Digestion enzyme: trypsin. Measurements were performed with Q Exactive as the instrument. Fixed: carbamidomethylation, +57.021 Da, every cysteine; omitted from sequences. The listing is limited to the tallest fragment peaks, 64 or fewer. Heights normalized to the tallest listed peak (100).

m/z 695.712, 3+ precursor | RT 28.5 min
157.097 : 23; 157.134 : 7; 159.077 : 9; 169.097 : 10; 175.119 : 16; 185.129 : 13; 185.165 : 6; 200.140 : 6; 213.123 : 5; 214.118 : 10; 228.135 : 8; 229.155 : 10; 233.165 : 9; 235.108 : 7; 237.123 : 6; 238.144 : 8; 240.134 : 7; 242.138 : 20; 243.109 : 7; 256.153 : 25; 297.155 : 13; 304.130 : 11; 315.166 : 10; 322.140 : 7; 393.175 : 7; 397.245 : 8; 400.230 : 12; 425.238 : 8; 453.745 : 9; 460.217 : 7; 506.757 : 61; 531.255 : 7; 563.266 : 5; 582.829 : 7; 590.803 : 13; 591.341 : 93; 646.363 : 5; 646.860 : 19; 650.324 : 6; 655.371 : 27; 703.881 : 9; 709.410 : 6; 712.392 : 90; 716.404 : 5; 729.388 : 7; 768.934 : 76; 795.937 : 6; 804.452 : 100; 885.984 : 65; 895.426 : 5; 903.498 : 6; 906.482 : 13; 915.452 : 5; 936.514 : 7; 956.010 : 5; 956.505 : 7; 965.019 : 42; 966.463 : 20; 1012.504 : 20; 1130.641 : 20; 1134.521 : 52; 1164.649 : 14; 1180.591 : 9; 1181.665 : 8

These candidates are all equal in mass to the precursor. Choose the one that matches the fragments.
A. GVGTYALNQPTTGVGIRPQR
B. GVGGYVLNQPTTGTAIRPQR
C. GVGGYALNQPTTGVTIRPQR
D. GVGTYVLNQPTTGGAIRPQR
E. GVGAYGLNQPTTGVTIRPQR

Answer: A

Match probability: 99%
Interpreted peaks:
157.10	b2
157.13	int AL-CO
159.08	int GT
175.12	y1
185.13	int AL
200.14	int LN-CO
214.12	b3
228.14	int LN
235.11	int YA
243.11	int NQ
297.16	b4-H2O
304.13	int GTY-H2O
315.17	b4
322.14	int GTY
393.18	int GTYA
400.23	y3
460.22	b5-H2O
531.26	b6-H2O
582.83	y11-NH3^2+
591.34	y11^2+
646.36	y12-H2O^2+
646.86	y12-NH3^2+
655.37	y12^2+
703.88	y13-NH3^2+
709.41	y6-NH3
712.39	y13^2+
768.93	y14^2+
795.94	y15-NH3^2+
804.45	y15^2+
885.98	y16^2+
936.51	y17^2+
956.01	b19^2+
956.51	y18-NH3^2+
965.02	y18^2+
1164.65	y11-NH3
1181.67	y11